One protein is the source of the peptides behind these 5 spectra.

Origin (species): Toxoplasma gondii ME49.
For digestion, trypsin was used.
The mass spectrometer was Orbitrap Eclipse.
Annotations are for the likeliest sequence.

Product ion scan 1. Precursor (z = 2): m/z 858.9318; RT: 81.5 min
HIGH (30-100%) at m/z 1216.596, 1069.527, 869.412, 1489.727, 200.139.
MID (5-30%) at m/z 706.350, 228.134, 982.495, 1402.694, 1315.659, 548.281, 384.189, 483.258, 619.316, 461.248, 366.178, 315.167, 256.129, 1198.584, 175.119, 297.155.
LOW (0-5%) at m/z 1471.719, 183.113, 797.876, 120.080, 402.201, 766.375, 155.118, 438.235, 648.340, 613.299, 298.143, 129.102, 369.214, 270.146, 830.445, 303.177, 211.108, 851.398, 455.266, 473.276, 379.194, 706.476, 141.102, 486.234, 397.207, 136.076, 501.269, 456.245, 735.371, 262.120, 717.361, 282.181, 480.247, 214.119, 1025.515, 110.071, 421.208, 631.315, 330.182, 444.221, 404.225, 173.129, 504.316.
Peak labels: 120.080 [imm F] | 136.076 [imm Y] | 175.119 [y1] | 200.139 [a2] | 211.108 [b2-NH3] | 228.134 [b2] | 297.155 [b3-H2O] | 298.143 [b3-NH3] | 303.177 [y3] | 315.167 [b3] | 384.189 [b4-H2O] | 402.201 [b4] | 404.225 [y4] | 421.208 [internal SSVF] | 444.221 [y5-NH3] | 461.248 [y5] | 483.258 [b5-H2O] | 501.269 [b5] | 548.281 [y6] | 619.316 [y7] | 631.315 [b6-NH3] | 648.340 [b6] | 706.350 [y8] | 717.361 [b7-H2O] | 735.371 [b7] | 830.445 [b8-H2O] | 851.398 [y9-H2O] | 869.412 [y9] | 982.495 [y10] | 1069.527 [y11] | 1198.584 [y12-H2O] | 1216.596 [y12] | 1315.659 [y13] | 1402.694 [y14] | 1471.719 [b15] | 1489.727 [y15]
Sequence: NISSVFSLYSASGTGAR (very high)

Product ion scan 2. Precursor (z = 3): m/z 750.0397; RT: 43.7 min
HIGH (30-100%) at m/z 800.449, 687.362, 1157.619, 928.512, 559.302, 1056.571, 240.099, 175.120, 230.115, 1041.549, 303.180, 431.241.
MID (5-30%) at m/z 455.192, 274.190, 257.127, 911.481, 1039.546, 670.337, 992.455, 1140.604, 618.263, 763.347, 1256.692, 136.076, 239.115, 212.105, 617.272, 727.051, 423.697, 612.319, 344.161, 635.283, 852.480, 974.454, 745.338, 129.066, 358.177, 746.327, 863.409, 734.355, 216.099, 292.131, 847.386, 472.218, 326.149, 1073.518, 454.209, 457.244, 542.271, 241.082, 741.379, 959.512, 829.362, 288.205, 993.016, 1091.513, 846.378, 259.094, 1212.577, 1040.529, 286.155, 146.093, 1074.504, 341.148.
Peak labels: 136.076 [imm Y] | 175.120 [y1] | 212.105 [internal QT-H2O] | 216.099 [internal QS] | 230.115 [internal QT] | 239.115 [b2-H2O] | 240.099 [b2-NH3] | 257.127 [b2] | 286.155 [y2-NH3] | 292.131 [internal QY] | 303.180 [y2] | 326.149 [b3-H2O] | 344.161 [b3] | 358.177 [internal QTQ] | 431.241 [y3] | 454.209 [b4-H2O] | 455.192 [b4-NH3] | 457.244 [internal QTQV] | 472.218 [b4] | 542.271 [y4-NH3] | 559.302 [y4] | 617.272 [b5-H2O] | 618.263 [b5-NH3] | 635.283 [b5] | 670.337 [y5-NH3] | 687.362 [y5] | 745.338 [b6-H2O] | 746.327 [b6-NH3] | 763.347 [b6] | 800.449 [y6] | 846.378 [b7-H2O] | 911.481 [y7-NH3] | 928.512 [y7] | 974.454 [b8-H2O] | 992.455 [b8] | 1039.546 [y8-NH3] | 1056.571 [y8] | 1073.518 [b9-H2O] | 1074.504 [b9-NH3] | 1091.513 [b9] | 1140.604 [y9-NH3] | 1157.619 [y9] | 1256.692 [y10]
Sequence: QQSQYQTQVTQQLQQQQR (very high)

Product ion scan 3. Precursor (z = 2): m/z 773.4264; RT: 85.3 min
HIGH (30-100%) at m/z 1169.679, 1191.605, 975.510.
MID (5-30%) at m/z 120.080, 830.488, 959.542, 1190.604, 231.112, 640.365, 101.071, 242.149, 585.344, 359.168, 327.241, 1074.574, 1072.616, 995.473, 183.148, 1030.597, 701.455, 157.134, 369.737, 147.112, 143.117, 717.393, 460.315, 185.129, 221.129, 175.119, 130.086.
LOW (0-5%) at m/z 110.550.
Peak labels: 101.071 [imm Q] | 120.080 [imm F] | 130.086 [y1-NH3] | 147.112 [y1] | 157.134 [internal LA-CO] | 185.129 [internal LA] | 221.129 [a2] | 231.112 [b2-H2O] | 242.149 [internal GLA] | 359.168 [b3-H2O] | 460.315 [y4] | 585.344 [y11²⁺] | 640.365 [y12-H2O²⁺] | 701.455 [y7] | 830.488 [y8] | 959.542 [y9] | 1072.616 [y10] | 1169.679 [y11]
Sequence: FTQPIEEGLALSLK (high)

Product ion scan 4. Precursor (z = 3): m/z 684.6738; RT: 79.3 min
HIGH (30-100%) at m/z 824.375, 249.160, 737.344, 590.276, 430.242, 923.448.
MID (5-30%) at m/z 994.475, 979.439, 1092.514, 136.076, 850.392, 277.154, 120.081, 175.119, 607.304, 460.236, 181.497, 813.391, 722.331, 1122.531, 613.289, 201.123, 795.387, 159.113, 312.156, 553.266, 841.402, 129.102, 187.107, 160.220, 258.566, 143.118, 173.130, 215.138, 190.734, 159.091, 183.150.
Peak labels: 120.081 [imm F] | 159.113 [internal SV-CO] | 173.130 [a2] | 175.119 [y1] | 187.107 [internal SV] | 201.123 [b2] | 215.138 [internal TL] | 312.156 [b3-H2O] | 430.242 [y4] | 553.266 [y10-NH3²⁺] | 590.276 [y5] | 613.289 [b6-H2O] | 737.344 [y6] | 813.391 [b8-H2O] | 824.375 [y7] | 923.448 [y8] | 994.475 [y9] | 1122.531 [y10]
Sequence: LSEAETLSVQAVSFC[Carbamidomethyl]PASR (very high)

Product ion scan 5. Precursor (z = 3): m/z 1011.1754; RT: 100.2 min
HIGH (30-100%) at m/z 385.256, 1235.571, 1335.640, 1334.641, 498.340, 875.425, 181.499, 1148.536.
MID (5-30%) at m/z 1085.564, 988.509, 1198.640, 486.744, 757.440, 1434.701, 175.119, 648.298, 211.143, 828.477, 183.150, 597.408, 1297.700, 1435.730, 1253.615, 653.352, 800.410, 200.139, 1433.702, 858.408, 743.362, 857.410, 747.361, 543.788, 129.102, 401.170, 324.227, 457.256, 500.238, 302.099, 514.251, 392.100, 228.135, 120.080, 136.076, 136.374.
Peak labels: 120.080 [imm F] | 175.119 [y1] | 183.150 [internal PL-CO] | 200.139 [a2] | 211.143 [internal PL] | 228.135 [b2] | 302.099 [internal DDA] | 324.227 [internal PLL] | 385.256 [y3] | 401.170 [internal VDDA] | 486.744 [b8²⁺] | 498.340 [y4] | 597.408 [y5] | 653.352 [internal PLLVDD] | 747.361 [b6] | 757.440 [y6] | 828.477 [y7] | 857.410 [b7-H2O] | 858.408 [b7-NH3] | 875.425 [b7] | 988.509 [y8] | 1085.564 [b9] | 1148.536 [y9] | 1198.640 [b10] | 1235.571 [y10] | 1334.641 [y11] | 1335.640 [y11 13C] | 1433.702 [y12] | 1434.701 [y12 13C]
Sequence: NIKFDEQPLLVDDAVVSC[Carbamidomethyl]C[Carbamidomethyl]AC[Carbamidomethyl]VLPLR (very high)

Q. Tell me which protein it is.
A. Uncharacterized protein (TGME49_219710, S8FZD4).